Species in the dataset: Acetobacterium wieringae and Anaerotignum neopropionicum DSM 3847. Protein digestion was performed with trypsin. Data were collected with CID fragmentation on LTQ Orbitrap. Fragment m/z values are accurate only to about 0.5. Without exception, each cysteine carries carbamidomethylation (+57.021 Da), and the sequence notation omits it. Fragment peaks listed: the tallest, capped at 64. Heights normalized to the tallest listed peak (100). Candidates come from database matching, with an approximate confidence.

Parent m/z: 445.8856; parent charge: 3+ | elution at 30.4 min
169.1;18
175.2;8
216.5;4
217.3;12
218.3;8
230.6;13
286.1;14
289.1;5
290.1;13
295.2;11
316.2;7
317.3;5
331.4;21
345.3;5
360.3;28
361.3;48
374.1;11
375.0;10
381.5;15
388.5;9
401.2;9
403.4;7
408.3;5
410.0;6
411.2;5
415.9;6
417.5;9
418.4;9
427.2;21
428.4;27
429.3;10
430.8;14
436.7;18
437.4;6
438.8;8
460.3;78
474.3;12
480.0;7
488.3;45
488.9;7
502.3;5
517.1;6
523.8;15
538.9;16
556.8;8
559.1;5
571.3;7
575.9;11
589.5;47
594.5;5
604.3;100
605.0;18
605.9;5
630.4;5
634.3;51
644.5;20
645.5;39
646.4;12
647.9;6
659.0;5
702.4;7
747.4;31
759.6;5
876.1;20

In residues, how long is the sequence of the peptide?
12 residues in total.

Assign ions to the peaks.
- 604.3: y11^2
- 460.3: y4
- 634.3: b6
- 361.3: y3
- 589.5: y5
- 488.3: b9^2
- 747.4: b7
- 169.1: b2-NH3
- 523.8: b10^2
- 290.1: y2
- 295.2: y5^2
- 575.9: y10^2
- 374.1: b7^2
- 417.5: y7^2
- 438.8: b8^2
- 175.2: y1
- 571.3: y5-H2O
- 702.4: y6

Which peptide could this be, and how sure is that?
#1 KGAMDMLEVADR (near certain)

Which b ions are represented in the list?
b6, b7, b8, b9 and b10.

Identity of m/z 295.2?
The ion observed at m/z 295.2 is y5^2. It represents the last 5 residues (EVADR), charge 2+.